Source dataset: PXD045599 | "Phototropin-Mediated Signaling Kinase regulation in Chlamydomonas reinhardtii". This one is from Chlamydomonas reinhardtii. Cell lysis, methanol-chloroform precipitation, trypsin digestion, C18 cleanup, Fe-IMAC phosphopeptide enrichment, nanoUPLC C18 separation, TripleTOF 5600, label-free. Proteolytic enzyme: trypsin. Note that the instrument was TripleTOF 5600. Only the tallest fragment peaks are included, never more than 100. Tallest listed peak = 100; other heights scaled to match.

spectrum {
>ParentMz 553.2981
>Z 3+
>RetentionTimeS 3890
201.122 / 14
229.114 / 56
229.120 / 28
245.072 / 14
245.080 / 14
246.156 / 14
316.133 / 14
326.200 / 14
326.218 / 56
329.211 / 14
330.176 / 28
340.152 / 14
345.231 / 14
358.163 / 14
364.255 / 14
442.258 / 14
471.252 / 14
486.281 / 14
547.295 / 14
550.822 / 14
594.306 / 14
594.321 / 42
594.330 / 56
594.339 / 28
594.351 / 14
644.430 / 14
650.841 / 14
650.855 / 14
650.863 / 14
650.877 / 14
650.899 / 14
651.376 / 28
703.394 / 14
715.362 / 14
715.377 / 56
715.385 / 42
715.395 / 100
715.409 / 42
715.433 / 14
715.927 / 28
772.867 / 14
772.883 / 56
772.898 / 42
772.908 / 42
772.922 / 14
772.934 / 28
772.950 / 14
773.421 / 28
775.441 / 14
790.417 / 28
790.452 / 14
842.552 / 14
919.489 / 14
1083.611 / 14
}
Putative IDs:
1. LDELSEEDRLIVAR - 99%
Elemental formula: C70H120N20O26; Share of listed intensity explained: 23%; Protein match: ATP synthase subunit beta, chloroplastic (atpB, P06541); Position in protein: 400-413; Taxon: Chlamydomonas reinhardtii; Observed mass: 1656.872 Da; Peptide ends: one end was not made by the enzyme; Residues whose order the peaks leave open: S5-E6, E7-D8, R9-I11, A13-R14
Peaks accounted for: 246.156 [y2], 345.231 [y3], 364.255 [y6(2+)], 486.281 [y8(2+)], 594.321 [y10(2+)], 650.863 [y11(2+)], 715.385 [y12(2+)], 772.898 [y13(2+)], 229.120 [b2], 358.163 [b3], 471.252 [b4], 340.152 [b3-H2O], 201.122 [a2], 547.295 [p-H2O(3+)]